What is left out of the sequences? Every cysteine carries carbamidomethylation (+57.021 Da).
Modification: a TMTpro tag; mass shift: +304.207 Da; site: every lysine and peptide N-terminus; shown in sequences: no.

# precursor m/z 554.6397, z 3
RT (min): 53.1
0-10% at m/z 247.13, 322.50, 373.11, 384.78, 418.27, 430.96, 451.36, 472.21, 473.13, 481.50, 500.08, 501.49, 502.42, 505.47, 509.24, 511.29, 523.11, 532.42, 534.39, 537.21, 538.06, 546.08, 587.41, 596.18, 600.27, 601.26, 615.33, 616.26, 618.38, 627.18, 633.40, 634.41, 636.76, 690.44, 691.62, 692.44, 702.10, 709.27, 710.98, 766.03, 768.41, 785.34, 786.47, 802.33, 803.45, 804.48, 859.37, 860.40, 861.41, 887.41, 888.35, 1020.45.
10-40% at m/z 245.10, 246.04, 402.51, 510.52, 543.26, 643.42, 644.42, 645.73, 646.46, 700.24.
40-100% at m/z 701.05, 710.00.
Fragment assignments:
245.10: y2
373.11: y3
402.51: b6^2
430.96: b7^2
472.21: y4
534.39: b3
596.18: b10^2
600.27: y5
615.33: b4-H2O
633.40: b4
645.73: b11^2
690.44: b5
700.24: b12-H2O^2
701.05: y6
702.10: y6 iso1
802.33: y7
803.45: b6
804.48: b6 iso1
859.37: y8
860.40: b7
861.41: b7 iso1
Assignment: ASAVGIGTTQVQPE (confidence 0.99)
Precursor error: +1.0 ppm; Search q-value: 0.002; Protein: MICOS complex subunit MIC60 (IMMT, Q16891); Position in protein: 745-758; Taxon: Homo sapiens; Neutral mass: 1660.897 Da

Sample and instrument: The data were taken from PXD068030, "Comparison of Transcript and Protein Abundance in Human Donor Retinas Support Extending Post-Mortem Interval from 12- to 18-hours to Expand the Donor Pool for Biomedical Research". Source organism: Homo sapiens. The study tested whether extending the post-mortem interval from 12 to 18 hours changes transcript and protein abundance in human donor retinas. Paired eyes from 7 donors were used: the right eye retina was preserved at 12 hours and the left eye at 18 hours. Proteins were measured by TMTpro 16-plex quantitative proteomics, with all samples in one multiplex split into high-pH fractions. Digested with trypsin. The peptide ions were fragmented by CID; the mass spectrometer was Orbitrap Eclipse. The fragment scans are low resolution (about ±0.5 m/z).